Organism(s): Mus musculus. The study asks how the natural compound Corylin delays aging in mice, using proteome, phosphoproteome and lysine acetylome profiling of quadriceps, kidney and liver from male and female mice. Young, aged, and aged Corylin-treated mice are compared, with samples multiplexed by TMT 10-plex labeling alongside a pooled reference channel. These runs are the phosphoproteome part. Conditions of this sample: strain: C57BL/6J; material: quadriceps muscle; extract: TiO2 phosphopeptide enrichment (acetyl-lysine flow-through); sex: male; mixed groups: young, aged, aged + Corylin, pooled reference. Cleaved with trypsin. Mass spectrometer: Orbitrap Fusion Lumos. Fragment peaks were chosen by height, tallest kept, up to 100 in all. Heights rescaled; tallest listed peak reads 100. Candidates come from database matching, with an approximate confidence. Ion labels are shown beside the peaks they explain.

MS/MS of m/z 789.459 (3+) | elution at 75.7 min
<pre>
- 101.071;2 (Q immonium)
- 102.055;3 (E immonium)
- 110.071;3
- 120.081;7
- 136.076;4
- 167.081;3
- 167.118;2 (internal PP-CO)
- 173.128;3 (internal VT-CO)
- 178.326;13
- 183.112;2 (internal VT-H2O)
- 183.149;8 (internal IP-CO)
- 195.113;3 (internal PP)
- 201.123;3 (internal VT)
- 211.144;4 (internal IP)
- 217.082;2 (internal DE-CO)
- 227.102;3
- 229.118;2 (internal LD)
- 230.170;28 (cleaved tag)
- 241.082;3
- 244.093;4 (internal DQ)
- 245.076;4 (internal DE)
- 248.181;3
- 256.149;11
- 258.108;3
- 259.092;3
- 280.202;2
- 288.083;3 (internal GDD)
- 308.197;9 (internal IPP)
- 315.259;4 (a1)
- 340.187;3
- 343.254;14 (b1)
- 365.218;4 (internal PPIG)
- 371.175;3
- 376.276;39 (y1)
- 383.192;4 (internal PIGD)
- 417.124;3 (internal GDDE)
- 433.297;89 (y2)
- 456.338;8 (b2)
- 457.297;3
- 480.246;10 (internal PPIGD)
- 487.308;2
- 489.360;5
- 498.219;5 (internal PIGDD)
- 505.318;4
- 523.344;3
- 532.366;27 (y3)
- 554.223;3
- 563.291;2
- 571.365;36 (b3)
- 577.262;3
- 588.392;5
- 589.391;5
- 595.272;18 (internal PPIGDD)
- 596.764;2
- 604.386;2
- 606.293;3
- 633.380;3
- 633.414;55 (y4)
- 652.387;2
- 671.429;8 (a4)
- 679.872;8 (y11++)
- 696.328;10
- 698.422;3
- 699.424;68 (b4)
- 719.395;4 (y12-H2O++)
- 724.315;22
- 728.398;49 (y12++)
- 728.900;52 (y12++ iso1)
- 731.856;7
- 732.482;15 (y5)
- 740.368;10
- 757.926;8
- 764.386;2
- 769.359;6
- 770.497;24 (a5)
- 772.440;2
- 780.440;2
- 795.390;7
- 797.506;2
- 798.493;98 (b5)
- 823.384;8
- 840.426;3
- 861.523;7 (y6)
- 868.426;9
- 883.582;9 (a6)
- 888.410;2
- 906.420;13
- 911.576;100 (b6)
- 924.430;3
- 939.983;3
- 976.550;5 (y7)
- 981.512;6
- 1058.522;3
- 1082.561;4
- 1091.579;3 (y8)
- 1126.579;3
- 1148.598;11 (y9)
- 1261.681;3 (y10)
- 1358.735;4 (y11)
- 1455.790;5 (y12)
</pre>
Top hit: [+229.1629]-LLDQVIPPIGDDEVTVGK[+229.1629]
Assignment confidence: 99%
PTMs: a TMT 6/10/11-plex tag on the N-terminus and a TMT 6/10/11-plex tag on K18
Chemical formula: C101[13C]8H182N22[15N]2O33
Intensity explained: 78%
Bond coverage: 17 of 17
Protein: Voltage-dependent L-type calcium channel subunit alpha-1S (Cacna1s, Q02789)
Protein positions: 1505-1522
Species: Mus musculus
Stretches of unproven order: none